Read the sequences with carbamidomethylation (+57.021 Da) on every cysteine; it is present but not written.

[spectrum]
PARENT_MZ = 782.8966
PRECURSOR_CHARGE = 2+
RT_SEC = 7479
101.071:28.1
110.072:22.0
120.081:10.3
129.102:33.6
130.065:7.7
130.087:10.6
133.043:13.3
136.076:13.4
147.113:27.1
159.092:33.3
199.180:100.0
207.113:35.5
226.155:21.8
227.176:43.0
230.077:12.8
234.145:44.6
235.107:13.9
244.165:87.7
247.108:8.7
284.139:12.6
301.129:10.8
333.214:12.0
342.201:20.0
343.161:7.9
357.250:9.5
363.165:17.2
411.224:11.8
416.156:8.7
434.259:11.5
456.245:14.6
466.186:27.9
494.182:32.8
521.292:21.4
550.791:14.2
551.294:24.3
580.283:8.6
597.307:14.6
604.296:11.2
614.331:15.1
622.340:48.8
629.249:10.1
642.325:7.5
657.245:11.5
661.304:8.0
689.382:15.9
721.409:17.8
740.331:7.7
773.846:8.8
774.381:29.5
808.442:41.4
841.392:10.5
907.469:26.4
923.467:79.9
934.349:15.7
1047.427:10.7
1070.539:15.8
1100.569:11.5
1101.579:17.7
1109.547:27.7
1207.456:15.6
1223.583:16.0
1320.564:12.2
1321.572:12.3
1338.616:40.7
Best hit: LLDNWDSVTSTVSK (prob. 0.99)
Formula: C68H109N17O25; Error: +0.4 ppm; Organism: Macaca mulatta; Stretches of unproven order: none
Peaks accounted for:
147.113: y1 +K
234.145: y2 +S
333.214: y3 +V
434.259: y4 +T
521.292: y5 +S
622.340: y6 +T
721.409: y7 +V
808.442: y8 +S
923.467: y9 +D
1109.547: y10 +W
1223.583: y11 +N
1338.616: y12 +D
227.176: b2 +LL
342.201: b3 +D
456.245: b4 +N
642.325: b5 +W
129.102: y1-H2O
130.087: y1-NH3
661.304: y12-NH3++
740.331: b6-NH3
199.180: a2
614.331: a5
774.381: prec-NH3++
230.077: int DN
301.129: int NW
343.161: int LDN
416.156: int DNW
159.092: immonium W

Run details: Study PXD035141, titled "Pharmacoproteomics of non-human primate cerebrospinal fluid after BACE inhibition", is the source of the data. Species of origin: Macaca mulatta. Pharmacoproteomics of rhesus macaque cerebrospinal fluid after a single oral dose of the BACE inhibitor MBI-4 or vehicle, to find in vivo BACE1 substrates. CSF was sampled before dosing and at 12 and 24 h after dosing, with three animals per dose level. Enzyme used for proteolysis: trypsin. Which instrument and fragmentation? Q Exactive and HCD.